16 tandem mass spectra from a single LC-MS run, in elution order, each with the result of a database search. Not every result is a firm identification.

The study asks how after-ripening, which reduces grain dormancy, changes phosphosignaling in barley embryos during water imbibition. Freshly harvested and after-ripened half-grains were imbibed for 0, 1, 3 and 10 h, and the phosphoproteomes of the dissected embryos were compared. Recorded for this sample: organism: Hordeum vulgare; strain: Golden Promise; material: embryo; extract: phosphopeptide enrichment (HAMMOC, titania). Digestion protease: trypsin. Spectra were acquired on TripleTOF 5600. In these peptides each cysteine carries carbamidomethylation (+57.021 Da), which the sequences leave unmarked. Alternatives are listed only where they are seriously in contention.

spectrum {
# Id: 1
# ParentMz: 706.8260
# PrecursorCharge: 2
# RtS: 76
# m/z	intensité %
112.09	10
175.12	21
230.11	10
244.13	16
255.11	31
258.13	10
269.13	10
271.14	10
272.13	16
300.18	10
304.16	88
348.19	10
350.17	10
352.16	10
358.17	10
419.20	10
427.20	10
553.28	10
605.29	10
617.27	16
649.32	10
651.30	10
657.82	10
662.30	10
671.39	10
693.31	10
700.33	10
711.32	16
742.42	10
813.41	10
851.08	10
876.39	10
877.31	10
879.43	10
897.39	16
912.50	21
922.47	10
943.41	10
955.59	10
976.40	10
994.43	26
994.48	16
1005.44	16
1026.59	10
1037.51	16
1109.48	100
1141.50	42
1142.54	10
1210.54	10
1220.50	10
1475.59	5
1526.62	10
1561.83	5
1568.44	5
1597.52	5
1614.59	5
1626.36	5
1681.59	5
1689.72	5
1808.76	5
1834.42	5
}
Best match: DRPFYVTDDER (0.99)
Modifications: none | Precursor mass error: +0.5 ppm | Explained intensity: 43% | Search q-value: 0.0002
Annotated peaks: 175.12 = y1, 255.11 = b2-NH3, 272.13 = b2, 304.16 = y2, 352.16 = b3-NH3, 419.20 = y3, 649.32 = y10++, 662.30 = b5-NH3, 879.43 = b7, 897.39 = y7, 994.48 = b8, 1109.48 = b9, 1141.50 = y9

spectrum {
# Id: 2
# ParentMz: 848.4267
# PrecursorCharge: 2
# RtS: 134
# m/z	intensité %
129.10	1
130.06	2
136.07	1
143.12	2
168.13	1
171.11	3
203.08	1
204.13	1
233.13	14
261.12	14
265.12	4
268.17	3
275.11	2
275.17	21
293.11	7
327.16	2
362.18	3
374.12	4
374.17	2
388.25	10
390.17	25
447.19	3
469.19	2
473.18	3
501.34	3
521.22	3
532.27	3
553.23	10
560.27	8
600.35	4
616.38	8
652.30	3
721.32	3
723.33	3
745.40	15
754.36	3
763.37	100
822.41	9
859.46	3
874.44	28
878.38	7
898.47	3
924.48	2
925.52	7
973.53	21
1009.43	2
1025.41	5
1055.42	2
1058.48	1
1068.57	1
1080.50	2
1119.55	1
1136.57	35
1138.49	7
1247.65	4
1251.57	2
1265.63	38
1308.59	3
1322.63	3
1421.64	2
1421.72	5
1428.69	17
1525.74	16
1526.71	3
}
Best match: GLPYEYVEEDLIAGK (0.99)
Modifications: none | Precursor mass error: -0.9 ppm | Explained intensity: 78% | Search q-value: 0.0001
Annotated peaks: 129.10 = y1-H2O, 136.07 = Y immonium, 143.12 = a2, 171.11 = b2, 204.13 = y2, 233.13 = internal PY-CO, 261.12 = internal PY, 268.17 = b3, 275.17 = y3, 374.12 = internal EED, 388.25 = y4, 390.17 = internal PYE, 473.18 = internal VEED, 501.34 = y5, 521.22 = internal EYVE, 560.27 = b5, 652.30 = internal PYEYV, 723.33 = b6, 745.40 = y7, 754.36 = y13-H2O++, 763.37 = y13++, 822.41 = b7, 874.44 = y8, 973.53 = y9, 1080.50 = b9, 1119.55 = y10-NH3, 1136.57 = y10, 1265.63 = y11, 1308.59 = b11, 1428.69 = y12, 1525.74 = y13

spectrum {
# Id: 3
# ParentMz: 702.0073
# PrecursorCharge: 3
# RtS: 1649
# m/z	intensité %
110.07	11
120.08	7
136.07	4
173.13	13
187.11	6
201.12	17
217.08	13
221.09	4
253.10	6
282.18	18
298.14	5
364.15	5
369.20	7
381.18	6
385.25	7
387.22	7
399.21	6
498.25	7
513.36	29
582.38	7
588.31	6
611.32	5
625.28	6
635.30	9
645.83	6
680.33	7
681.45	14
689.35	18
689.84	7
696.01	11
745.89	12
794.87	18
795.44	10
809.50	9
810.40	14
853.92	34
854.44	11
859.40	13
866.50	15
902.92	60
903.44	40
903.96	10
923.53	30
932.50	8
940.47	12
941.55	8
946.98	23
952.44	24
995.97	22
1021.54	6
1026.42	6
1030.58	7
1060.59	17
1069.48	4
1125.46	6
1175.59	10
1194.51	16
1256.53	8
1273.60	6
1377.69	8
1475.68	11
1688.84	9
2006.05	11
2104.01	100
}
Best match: LSVSEISDDHGGGAVS[Phospho]PLRK (0.99)
Modifications: phosphorylation on S16 | Precursor mass error: +0.1 ppm | Explained intensity: 68%
Annotated peaks: 173.13 = a2, 187.11 = internal SV, 201.12 = b2, 217.08 = internal SE, 282.18 = b3-H2O, 387.22 = b4, 498.25 = b5-H2O, 513.36 = y4, 582.38 = y5-H3PO4, 588.31 = y12-H3PO4++, 635.30 = y18+++, 645.83 = y13-H3PO4++, 681.45 = y6-H3PO4, 689.35 = y14-H3PO4++, 696.01 = prec-H2O+++, 745.89 = y15-H3PO4++, 794.87 = y15++, 809.50 = y8-H3PO4, 810.40 = y16-H3PO4++, 853.92 = y17-H3PO4++, 859.40 = y16++, 866.50 = y9-H3PO4, 902.92 = y17++, 923.53 = y10-H3PO4, 946.98 = y19-H3PO4++, 952.44 = y18++, 995.97 = y19++, 1060.59 = y11-H3PO4, 1273.60 = y12, 1377.69 = y14-H3PO4, 1475.68 = y14, 2104.01 = prec

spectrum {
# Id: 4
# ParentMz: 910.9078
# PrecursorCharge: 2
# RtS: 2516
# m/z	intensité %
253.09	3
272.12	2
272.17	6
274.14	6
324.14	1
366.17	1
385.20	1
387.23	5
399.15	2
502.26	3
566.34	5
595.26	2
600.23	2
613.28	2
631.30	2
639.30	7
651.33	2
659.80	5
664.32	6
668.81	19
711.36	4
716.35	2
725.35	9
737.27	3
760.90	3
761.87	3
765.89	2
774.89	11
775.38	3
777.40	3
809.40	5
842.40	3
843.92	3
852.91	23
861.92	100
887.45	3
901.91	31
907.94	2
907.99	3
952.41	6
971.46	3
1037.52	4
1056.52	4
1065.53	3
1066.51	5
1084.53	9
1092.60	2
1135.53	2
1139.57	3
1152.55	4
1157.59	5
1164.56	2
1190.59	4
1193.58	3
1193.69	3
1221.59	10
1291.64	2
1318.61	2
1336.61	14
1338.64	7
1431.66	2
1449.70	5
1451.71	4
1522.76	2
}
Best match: EAALGEDRELHDIVS[Phospho]S (0.75); else EAALGEDRELHDIVSS[Phospho] (0.20)
Annotated peaks for the first candidate: 253.09 = internal HD, 272.12 = b3, 274.14 = y3-H3PO4, 385.20 = b4, 387.23 = y4-H3PO4, 502.26 = y5-H3PO4, 600.23 = y5, 639.30 = y6-H3PO4, 659.80 = b12-H2O++, 668.81 = b12++, 716.35 = b13-H2O++, 725.35 = b13++, 761.87 = y14-H3PO4++, 765.89 = b14-H2O++, 774.89 = b14++, 809.40 = b15-H3PO4++, 842.40 = b8, 861.92 = prec-H3PO4++, 901.91 = prec-H2O++, 1037.52 = y9-H3PO4, 1066.51 = b10-H2O, 1084.53 = b10, 1135.53 = y9, 1152.55 = y10-H3PO4, 1193.58 = a11, 1221.59 = b11, 1318.61 = b12-H2O, 1336.61 = b12, 1338.64 = y12-H3PO4, 1431.66 = b13-H2O, 1449.70 = b13, 1451.71 = y13-H3PO4, 1522.76 = y14-H3PO4

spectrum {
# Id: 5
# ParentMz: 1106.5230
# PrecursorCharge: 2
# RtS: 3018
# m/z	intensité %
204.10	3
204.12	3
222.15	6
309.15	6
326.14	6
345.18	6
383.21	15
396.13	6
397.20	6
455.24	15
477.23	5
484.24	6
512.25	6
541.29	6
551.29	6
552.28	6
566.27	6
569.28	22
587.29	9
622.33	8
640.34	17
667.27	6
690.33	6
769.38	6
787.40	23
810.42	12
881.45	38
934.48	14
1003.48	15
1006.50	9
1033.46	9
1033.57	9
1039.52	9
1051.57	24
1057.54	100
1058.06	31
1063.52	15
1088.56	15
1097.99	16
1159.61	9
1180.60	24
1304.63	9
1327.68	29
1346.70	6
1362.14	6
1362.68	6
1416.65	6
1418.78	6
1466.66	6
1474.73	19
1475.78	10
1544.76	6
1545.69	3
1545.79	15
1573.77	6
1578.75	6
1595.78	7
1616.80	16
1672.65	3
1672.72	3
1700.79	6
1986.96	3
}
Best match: S[Phospho]LSLDAAFFEGLALQGGGGGHK (0.90); else SLS[Phospho]LDAAFFEGLALQGGGGGHK (0.10)
Modifications: phosphorylation on S1 | Precursor mass error: -2.1 ppm | Explained intensity: 56% | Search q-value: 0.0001
Annotated peaks for the first candidate: 455.24 = y5, 512.25 = y6, 569.28 = y7, 640.34 = b7-H3PO4, 667.27 = b6, 787.40 = b8-H3PO4, 810.42 = y9, 881.45 = y10, 934.48 = b9-H3PO4, 1033.46 = b21++, 1051.57 = y12, 1057.54 = prec-H3PO4++, 1063.52 = b10-H3PO4, 1180.60 = y13, 1304.63 = b13-H3PO4, 1327.68 = y14, 1474.73 = y15, 1545.79 = y16, 1616.80 = y17, 1700.79 = b16

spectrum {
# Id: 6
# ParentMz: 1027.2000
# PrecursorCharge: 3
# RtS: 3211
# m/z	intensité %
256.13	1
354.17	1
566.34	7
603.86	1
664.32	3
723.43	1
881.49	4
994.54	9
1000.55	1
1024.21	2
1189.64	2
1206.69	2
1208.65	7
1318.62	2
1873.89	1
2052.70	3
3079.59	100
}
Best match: LGLRGS[Phospho]PSAAAAADASASPAAPAAAAGGLGRPLR (0.60)
Annotated peaks: 566.34 = b6-H3PO4, 603.86 = y13++, 664.32 = b6, 723.43 = y16++, 881.49 = y20++, 994.54 = prec-H3PO4+++, 1208.65 = y28++, 1318.62 = b14, 1873.89 = b21, 3079.59 = prec

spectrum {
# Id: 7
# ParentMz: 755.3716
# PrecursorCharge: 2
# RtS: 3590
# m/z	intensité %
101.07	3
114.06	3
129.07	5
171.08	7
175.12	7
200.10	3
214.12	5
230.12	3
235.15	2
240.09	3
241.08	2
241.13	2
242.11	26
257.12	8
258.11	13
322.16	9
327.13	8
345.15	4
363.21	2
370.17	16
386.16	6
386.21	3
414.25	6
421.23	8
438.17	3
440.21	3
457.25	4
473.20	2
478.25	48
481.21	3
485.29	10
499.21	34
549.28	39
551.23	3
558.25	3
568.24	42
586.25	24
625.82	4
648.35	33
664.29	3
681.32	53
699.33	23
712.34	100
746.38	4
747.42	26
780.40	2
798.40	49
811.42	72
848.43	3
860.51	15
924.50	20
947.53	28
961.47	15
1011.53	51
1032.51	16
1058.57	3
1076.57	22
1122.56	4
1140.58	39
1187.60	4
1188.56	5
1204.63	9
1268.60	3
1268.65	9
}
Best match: [Acetyl]-AGAQESLVYAGVM[Oxidation]R (0.99)
Modifications: acetylation on the N-terminus and oxidation on M13 | Precursor mass error: -0.5 ppm | Explained intensity: 91% | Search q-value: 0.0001
Annotated peaks: 129.07 = internal GA, 171.08 = b2, 175.12 = y1, 200.10 = internal AQ, 214.12 = a3, 242.11 = b3, 258.11 = internal QE, 322.16 = y2, 370.17 = b4, 421.23 = y3, 478.25 = y4, 481.21 = b5-H2O, 485.29 = y5-CH4SO, 499.21 = b5, 549.28 = y5, 558.25 = a6, 568.24 = b6-H2O, 586.25 = b6, 625.82 = y11-H2O++, 648.35 = y6-CH4SO, 681.32 = b7-H2O, 699.33 = b7, 712.34 = y6, 746.38 = prec-H2O++, 747.42 = y7-CH4SO, 780.40 = b8-H2O, 798.40 = b8, 811.42 = y7, 860.51 = y8-CH4SO, 924.50 = y8, 947.53 = y9-CH4SO, 961.47 = b9, 1011.53 = y9, 1032.51 = b10, 1076.57 = y10-CH4SO, 1122.56 = y10-H2O, 1140.58 = y10, 1204.63 = y11-CH4SO, 1268.65 = y11

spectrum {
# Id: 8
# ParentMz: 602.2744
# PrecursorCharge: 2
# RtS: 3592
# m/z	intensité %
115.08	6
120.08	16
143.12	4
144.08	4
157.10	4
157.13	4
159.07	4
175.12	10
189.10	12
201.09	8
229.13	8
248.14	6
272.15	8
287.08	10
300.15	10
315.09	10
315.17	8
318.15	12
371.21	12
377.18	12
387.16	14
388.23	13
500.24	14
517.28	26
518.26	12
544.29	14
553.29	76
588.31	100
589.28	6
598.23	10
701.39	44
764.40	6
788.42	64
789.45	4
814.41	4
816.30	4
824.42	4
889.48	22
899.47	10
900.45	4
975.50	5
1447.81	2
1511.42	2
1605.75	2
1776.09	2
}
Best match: S[Phospho]FTSLAEAAAR (0.99)
Modifications: phosphorylation on S1 | Precursor mass error: +0.8 ppm | Explained intensity: 47% | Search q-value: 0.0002
Annotated peaks: 175.12 = y1, 201.09 = internal AE, 287.08 = a2, 318.15 = b3-H3PO4, 371.21 = y4-NH3, 388.23 = y4, 517.28 = y5, 553.29 = prec-H3PO4++, 588.31 = y6, 598.23 = b5-H2O, 889.48 = y9

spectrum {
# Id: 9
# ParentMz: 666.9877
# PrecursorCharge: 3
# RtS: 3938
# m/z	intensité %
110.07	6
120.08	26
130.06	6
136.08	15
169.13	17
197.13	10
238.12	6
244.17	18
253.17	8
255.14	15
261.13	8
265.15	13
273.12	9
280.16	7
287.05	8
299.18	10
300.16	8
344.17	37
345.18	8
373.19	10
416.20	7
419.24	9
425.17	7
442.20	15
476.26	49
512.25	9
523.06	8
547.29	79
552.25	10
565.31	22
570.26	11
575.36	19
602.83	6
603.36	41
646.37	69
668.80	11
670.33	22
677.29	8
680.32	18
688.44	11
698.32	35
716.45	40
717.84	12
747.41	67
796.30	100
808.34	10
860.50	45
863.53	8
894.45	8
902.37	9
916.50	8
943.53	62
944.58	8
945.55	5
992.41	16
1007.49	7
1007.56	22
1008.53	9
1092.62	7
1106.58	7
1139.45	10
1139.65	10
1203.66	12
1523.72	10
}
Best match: RESS[Phospho]QQPVM[Oxidation]LTVAGFPR (0.80); else RES[Phospho]SQQPVM[Oxidation]LTVAGFPR (0.15)
Annotated peaks for the first candidate: 120.08 = F immonium, 169.13 = internal PV-CO, 197.13 = internal PV, 255.14 = y2-NH3, 261.13 = internal M[Oxidation]L, 373.19 = b3, 419.24 = y3, 442.20 = b4-H3PO4, 476.26 = y4, 547.29 = y5, 570.26 = b5-H3PO4, 646.37 = y6, 677.29 = b11++, 698.32 = b6-H3PO4, 717.84 = b12-H2O++, 747.41 = y7, 796.30 = b6, 860.50 = y8, 894.45 = b8-H3PO4, 943.53 = y9-CH4SO, 992.41 = b8, 1106.58 = y10, 1139.45 = b9, 1139.65 = y11-CH4SO, 1203.66 = y11, 1523.72 = b13

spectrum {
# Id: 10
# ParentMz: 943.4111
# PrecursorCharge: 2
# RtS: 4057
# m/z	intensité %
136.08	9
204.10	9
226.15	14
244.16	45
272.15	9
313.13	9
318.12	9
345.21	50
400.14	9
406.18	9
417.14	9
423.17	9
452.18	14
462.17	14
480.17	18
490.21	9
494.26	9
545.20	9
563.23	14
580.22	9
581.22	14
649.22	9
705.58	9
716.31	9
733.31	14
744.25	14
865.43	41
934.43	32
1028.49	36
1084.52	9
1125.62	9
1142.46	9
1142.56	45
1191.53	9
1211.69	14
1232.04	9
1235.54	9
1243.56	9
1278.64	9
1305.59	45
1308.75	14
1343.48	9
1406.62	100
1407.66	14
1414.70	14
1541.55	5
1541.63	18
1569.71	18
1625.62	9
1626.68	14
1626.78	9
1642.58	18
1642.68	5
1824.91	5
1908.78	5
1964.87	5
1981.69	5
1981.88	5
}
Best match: GSDGYTYNYYEDLTPK (0.90)
Modifications: none | Precursor mass error: +1.2 ppm | Explained intensity: 46% | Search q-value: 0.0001
Annotated peaks: 136.08 = Y immonium, 244.16 = y2, 345.21 = y3, 462.17 = b5-H2O, 480.17 = b5, 581.22 = b6, 865.43 = y7, 1028.49 = y8, 1305.59 = y10, 1406.62 = y11, 1541.63 = b13, 1569.71 = y12, 1625.62 = b14-NH3, 1642.68 = b14

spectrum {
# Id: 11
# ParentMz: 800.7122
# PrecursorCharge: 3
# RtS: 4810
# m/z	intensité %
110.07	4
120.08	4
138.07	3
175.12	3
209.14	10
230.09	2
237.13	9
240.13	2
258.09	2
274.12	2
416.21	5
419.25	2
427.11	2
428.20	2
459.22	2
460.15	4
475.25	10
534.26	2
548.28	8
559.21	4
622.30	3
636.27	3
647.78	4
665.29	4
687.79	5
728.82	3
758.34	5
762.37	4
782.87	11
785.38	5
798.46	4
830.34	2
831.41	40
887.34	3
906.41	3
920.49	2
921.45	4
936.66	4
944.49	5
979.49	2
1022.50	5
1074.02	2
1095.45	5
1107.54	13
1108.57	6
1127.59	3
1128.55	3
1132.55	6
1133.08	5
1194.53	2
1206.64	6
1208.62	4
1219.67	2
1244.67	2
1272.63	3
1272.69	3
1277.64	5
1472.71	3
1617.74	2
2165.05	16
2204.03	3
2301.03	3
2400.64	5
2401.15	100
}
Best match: VPCSDPLCGHAVYLPLSGCAAR (0.90)
Modifications: only the fixed ones | Precursor mass error: -1.5 ppm | Explained intensity: 24% | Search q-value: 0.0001
Annotated peaks: 175.12 = y1, 416.21 = y8++, 559.21 = b5, 728.82 = b13++, 785.38 = b14++, 831.41 = y8, 921.45 = y17++, 944.49 = y9, 1022.50 = y19++, 1107.54 = y10, 1206.64 = y11, 2204.03 = y20, 2301.03 = y21

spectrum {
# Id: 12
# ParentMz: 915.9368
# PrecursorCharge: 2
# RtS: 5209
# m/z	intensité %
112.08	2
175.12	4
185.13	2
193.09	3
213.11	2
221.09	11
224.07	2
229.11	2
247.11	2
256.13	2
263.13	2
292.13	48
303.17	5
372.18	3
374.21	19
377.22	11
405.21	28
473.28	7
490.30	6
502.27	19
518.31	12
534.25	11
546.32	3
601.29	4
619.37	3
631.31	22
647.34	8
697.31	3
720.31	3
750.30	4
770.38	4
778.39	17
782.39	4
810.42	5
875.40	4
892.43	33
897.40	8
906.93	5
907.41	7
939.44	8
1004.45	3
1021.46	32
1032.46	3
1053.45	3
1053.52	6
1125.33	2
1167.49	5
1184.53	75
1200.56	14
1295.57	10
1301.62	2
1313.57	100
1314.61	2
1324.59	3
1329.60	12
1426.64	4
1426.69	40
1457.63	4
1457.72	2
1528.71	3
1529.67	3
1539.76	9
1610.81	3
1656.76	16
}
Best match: GYALIEYENFEQAQR (0.99)
Modifications: none | Precursor mass error: +0.3 ppm | Explained intensity: 79% | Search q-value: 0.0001
Annotated peaks: 221.09 = b2, 292.13 = b3, 374.21 = y3, 377.22 = a4, 405.21 = b4, 490.30 = a5, 502.27 = y4, 518.31 = b5, 631.31 = y5, 647.34 = b6, 770.38 = y12++, 778.39 = y6, 810.42 = b7, 875.40 = y7-NH3, 892.43 = y7, 906.93 = prec-H2O++, 907.41 = prec-NH3++, 939.44 = b8, 1004.45 = y8-NH3, 1021.46 = y8, 1167.49 = y9-NH3, 1184.53 = y9, 1200.56 = b10, 1295.57 = y10-H2O, 1313.57 = y10, 1329.60 = b11, 1426.64 = y11, 1457.63 = b12, 1528.71 = b13, 1539.76 = y12, 1610.81 = y13, 1656.76 = b14

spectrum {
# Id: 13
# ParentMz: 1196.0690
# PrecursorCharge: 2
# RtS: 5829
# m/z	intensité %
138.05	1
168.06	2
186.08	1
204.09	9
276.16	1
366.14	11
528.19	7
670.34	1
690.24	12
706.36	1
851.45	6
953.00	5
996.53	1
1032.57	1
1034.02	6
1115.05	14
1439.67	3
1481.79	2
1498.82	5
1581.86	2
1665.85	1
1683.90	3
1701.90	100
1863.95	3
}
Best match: NLDLDVNLVNITRGS[Phospho]M[Oxidation]T[Phospho]ALR (0.25); else NLDLDVNLVNIT[Phospho]RGS[Phospho]M[Oxidation]TALR (0.20); else NLDLDVNLVNIT[Phospho]RGSM[Oxidation]T[Phospho]ALR (0.15)
Annotated peaks for the first candidate: 670.34 = b6, 996.53 = b9

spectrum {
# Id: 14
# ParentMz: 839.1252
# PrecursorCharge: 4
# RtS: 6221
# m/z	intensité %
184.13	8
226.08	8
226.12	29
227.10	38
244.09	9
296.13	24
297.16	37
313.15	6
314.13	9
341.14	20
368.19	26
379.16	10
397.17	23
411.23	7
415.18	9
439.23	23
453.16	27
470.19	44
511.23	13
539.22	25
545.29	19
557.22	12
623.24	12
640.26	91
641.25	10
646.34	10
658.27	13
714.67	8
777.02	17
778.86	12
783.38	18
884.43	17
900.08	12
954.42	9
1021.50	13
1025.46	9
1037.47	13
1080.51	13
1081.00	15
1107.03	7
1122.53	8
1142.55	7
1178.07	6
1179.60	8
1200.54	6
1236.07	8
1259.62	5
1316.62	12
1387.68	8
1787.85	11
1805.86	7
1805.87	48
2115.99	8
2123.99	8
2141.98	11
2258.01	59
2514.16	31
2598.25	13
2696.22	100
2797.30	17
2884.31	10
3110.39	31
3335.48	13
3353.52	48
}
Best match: [Acetyl]-SNPESTPQAAAPSTS[Phospho]PPSHAGHTHTHTPLCR (0.80); else [Acetyl]-SNPESTPQAAAPST[Phospho]SPPSHAGHTHTHTPLCR (0.10); else [Acetyl]-SNPESTPQAAAPS[Phospho]TSPPSHAGHTHTHTPLCR (0.05); else [Acetyl]-SNPESTPQAAAPSTSPPS[Phospho]HAGHTHTHTPLCR (0.05)
Annotated peaks for the first candidate: 226.08 = b2-H2O, 226.12 = internal PQ, 227.10 = internal PE, 244.09 = b2, 297.16 = internal PQA, 313.15 = a3, 314.13 = internal PES, 341.14 = b3, 368.19 = internal PQAA, 415.18 = internal PEST, 439.23 = internal PQAAA, 453.16 = b4-NH3, 470.19 = b4, 539.22 = b5-H2O, 545.29 = y4, 557.22 = b5, 640.26 = b6-H2O, 641.25 = b6-NH3, 646.34 = y5, 658.27 = b6, 777.02 = y21+++, 783.38 = y6, 884.43 = y7, 954.42 = b9, 1021.50 = y8, 1025.46 = b10, 1037.47 = y18++, 1080.51 = y20-H3PO4++, 1122.53 = y9, 1200.54 = y22++, 1236.07 = y23++, 1259.62 = y10, 1316.62 = y11, 1387.68 = y12, 1787.85 = y16-H2O, 1805.86 = y16, 2258.01 = y20, 2598.25 = y25-H3PO4, 2696.22 = y25, 2797.30 = y26, 2884.31 = y27, 3110.39 = y29

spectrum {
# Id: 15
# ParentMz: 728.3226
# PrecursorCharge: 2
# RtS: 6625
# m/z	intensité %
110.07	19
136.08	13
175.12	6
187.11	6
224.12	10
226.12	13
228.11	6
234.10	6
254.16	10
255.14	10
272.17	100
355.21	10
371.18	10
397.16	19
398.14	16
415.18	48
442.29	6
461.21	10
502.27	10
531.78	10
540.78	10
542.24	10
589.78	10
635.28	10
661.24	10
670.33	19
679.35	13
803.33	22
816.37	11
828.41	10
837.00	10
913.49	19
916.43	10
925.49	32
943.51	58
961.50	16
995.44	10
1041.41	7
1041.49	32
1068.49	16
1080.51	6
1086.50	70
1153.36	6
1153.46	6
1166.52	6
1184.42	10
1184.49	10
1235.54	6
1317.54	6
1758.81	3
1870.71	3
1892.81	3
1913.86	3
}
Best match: YNHPQYLST[Phospho]PR (0.98)
Modifications: phosphorylation on T9 | Precursor mass error: -2.6 ppm | Explained intensity: 60%
Annotated peaks: 110.07 = H immonium, 136.08 = Y immonium, 175.12 = y1, 254.16 = y2-H2O, 272.17 = y2, 355.21 = y3-H3PO4, 397.16 = b3-H2O, 415.18 = b3, 502.27 = internal PQYL, 540.78 = y9-H3PO4++, 589.78 = y9++, 635.28 = y5-H2O, 679.35 = prec-H3PO4++, 803.33 = b6, 816.37 = y6, 916.43 = b7, 943.51 = y8-H3PO4, 1041.49 = y8, 1086.50 = b9-H3PO4, 1184.49 = b9

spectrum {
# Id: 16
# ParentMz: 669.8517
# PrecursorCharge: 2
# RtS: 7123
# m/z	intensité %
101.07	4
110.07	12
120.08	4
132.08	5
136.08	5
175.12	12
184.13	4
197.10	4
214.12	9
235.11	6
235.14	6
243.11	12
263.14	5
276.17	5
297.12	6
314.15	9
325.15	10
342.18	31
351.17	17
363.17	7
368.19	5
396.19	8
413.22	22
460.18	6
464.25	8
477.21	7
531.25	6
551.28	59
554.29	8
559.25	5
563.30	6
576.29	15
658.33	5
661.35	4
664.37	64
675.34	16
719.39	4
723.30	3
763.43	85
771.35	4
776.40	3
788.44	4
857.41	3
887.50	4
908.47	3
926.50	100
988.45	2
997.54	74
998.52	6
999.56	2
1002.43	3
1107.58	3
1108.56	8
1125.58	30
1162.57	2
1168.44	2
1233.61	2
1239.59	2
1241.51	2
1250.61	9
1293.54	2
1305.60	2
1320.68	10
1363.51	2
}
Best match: VNQAYVISTSTR (0.99)
Modifications: none | Precursor mass error: -3.8 ppm | Explained intensity: 83% | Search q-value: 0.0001
Annotated peaks: 136.08 = Y immonium, 175.12 = y1, 197.10 = b2-NH3, 214.12 = b2, 235.11 = internal AY, 243.11 = internal NQ, 263.14 = internal YV, 276.17 = y2, 314.15 = internal NQA, 325.15 = b3-NH3, 342.18 = b3, 363.17 = internal QAY, 396.19 = b4-NH3, 413.22 = b4, 464.25 = y4, 477.21 = internal NQAY, 551.28 = y5, 554.29 = y10-H2O++, 559.25 = b5-NH3, 563.30 = y10++, 576.29 = b5, 658.33 = b6-NH3, 661.35 = prec-NH3++, 664.37 = y6, 675.34 = b6, 763.43 = y7, 788.44 = b7, 908.47 = y8-H2O, 926.50 = y8, 997.54 = y9, 1107.58 = y10-H2O, 1108.56 = y10-NH3, 1125.58 = y10